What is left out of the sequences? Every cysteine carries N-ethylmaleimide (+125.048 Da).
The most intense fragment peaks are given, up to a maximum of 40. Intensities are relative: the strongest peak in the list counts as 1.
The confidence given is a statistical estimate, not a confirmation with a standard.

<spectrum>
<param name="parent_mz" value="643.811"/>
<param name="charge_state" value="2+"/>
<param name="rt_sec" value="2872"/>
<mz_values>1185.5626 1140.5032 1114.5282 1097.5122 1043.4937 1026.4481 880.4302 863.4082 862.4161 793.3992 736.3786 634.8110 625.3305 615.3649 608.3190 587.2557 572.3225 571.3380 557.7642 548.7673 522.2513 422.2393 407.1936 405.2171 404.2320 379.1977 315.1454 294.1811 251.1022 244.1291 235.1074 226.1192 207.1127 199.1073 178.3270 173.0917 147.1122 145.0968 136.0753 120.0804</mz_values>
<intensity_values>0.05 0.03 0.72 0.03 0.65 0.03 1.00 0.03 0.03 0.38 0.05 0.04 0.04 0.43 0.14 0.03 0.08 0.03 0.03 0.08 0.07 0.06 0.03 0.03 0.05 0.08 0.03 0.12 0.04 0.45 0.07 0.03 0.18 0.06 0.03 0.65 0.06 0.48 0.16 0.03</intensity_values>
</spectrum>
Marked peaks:
147.1122,y1
294.1811,y2
422.2393,y3
608.3190,y4
736.3786,y5
793.3992,y6
880.4302,y7
1043.4937,y8
522.2513,y8++
1114.5282,y9
557.7642,y9++
1185.5626,y10
173.0917,b2
244.1291,b3
407.1936,b4
1140.5032,b10
404.2320,y3-H2O
405.2171,y3-NH3
862.4161,y7-H2O
863.4082,y7-NH3
1097.5122,y9-NH3
548.7673,y9-H2O++
226.1192,b3-H2O
145.0968,a2
379.1977,a4
634.8110,parent-H2O++
207.1127,int AY-CO
235.1074,int AY
251.1022,int YS
315.1454,int QW
120.0804,F immonium
136.0753,Y immonium
Rank 1: TAAYSGQWQFK (very high, 99%)
Modified residues: none | Chemical formula: C60H83N15O17 | Residues the ladder does not order: none

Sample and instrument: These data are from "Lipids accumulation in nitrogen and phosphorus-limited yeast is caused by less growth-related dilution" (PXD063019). The study's record names Yarrowia lipolytica and Rhodotorula toruloides. The proteins were cleaved with trypsin. Precursor fragmentation: HCD.